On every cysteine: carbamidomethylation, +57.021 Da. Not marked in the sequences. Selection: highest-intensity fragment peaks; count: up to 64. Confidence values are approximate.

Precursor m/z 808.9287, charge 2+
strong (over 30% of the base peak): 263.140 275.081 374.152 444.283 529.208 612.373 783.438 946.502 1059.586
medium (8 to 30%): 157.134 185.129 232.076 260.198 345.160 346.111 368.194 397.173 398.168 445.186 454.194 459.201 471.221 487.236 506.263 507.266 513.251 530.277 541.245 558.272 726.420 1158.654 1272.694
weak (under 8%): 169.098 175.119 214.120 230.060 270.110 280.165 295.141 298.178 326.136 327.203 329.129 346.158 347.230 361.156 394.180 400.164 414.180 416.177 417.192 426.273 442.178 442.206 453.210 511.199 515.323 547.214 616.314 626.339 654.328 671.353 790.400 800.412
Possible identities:
1. LACNVLYGNPAPSLK [confident]
PTMs: only the fixed ones; Theoretical neutral mass: 1615.8392 Da; Precursor error: +2.2 ppm; Share of listed intensity explained: 66%; Bond coverage: 12 of 14; Source protein: Ig-like domain-containing protein (A0A8R2M1R1); Residues: 802-816
Peak assignments:
a2: 157.134
internal PA: 169.098
b2: 185.129
internal NV: 214.120
internal AC: 232.076
y2: 260.198
internal CN: 275.081
internal PSL-18: 280.165
internal PSL: 298.178
internal NVL: 327.203
b3: 345.160
y3: 347.230
internal CNV: 374.152
y4-18: 426.273
b4-17: 442.178
y4: 444.283
internal ACNV: 445.186
b4: 459.201
internal CNVL: 487.236
y5: 515.323
a5: 530.277
b5-17: 541.245
b5: 558.272
y6: 612.373
b6-17: 654.328
b6: 671.353
y7: 726.420
y8: 783.438
precursor-17(2+): 800.412
y9: 946.502
y10: 1059.586
y11: 1158.654
y12: 1272.694

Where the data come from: Material from Bombyx mori was analysed. Sample details: material: whole animal; time: pupa, day 3 post-pupation; stage: pupa. The digestion used trypsin. How were the spectra acquired? On Orbitrap Exploris 480, using HCD.